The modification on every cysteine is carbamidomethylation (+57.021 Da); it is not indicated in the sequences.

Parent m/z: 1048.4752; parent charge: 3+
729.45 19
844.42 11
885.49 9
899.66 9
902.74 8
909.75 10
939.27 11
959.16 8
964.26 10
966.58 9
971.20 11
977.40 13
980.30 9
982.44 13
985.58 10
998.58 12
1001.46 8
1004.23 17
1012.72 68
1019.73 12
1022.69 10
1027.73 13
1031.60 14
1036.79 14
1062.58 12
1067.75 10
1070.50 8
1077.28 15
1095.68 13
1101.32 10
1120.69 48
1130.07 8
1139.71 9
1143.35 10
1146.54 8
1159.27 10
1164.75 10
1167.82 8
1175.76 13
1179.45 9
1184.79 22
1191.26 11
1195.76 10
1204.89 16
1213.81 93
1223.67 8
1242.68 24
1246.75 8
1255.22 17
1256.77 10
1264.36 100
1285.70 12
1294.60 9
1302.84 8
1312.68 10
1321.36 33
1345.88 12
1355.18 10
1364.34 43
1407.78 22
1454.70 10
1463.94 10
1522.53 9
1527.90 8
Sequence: VDNSSLTGESEPQTRSPDCTHDNPLETR picked at isotope +1 (prob. 85%)
Modifications: only the fixed ones | Monoisotopic mass: 3141.3905 Da | Cleavages seen: 11 of 27 | Observed mass: 3142.404 Da (M+1 peak) | Stretches of unproven order: D2-N3, S5-T7, G8-E9, P12-S16, P17-D18, C19-H21, N23-R28
Matched peaks: {"729.45": "y6", "844.42": "y7", "1012.72": "y17^2+", "1077.28": "y18^2+", "1120.69": "y19^2+", "1213.81": "y21^2+", "1242.68": "y10", "1264.36": "y22^2+ or b23^2+", "1364.34": "y24^2+", "1407.78": "y25^2+", "1454.70": "y12", "1522.53": "y27^2+"}

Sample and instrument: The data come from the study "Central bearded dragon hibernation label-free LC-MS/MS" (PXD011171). organism=Pogona vitticeps. Protease used: trypsin. Mass spectrometer: Orbitrap Fusion Lumos. Fragment masses are of low resolution, good to about 0.5 m/z.